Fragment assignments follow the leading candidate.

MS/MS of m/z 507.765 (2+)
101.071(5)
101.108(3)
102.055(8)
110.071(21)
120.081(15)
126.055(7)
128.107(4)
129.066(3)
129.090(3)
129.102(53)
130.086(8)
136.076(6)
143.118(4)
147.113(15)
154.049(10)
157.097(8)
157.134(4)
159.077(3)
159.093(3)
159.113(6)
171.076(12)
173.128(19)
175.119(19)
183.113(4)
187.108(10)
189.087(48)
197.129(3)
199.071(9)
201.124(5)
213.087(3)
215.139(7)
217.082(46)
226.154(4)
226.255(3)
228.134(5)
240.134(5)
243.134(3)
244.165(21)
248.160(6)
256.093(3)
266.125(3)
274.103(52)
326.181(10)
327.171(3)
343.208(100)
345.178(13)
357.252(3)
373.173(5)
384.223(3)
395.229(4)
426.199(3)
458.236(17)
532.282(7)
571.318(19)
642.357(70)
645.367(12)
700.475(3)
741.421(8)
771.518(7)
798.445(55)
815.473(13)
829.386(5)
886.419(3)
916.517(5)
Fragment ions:
imm E: 102.055
int. GV-CO: 129.102
int. GV: 157.097
y1: 175.119
a2: 189.087
b2-H2O: 199.071
int. DP: 213.087
b2: 217.082
int. GVA: 228.134
b3-H2O: 256.093
b3: 274.103
y3-NH3: 326.181
y3: 343.208
a4: 345.178
b4: 373.173
b5-H2O: 426.199
y4: 458.236
y5: 571.318
y6: 642.357
y7: 741.421
y8: 798.445
Interpretation: SEGVAIDPAR [0.99]
Chemical formula: C42H71N13O16
Theoretical neutral mass: 1013.5142 Da
Intensity explained: 65%
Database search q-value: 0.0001
Likely co-fragmented peptide: VTGIITQGAR (2+), giving b2 201.124, y5 532.282, y6 645.367, y8 815.473, y9 916.517

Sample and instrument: Proteins were cut into peptides with trypsin. Mass spectrometer: Orbitrap Exploris 480.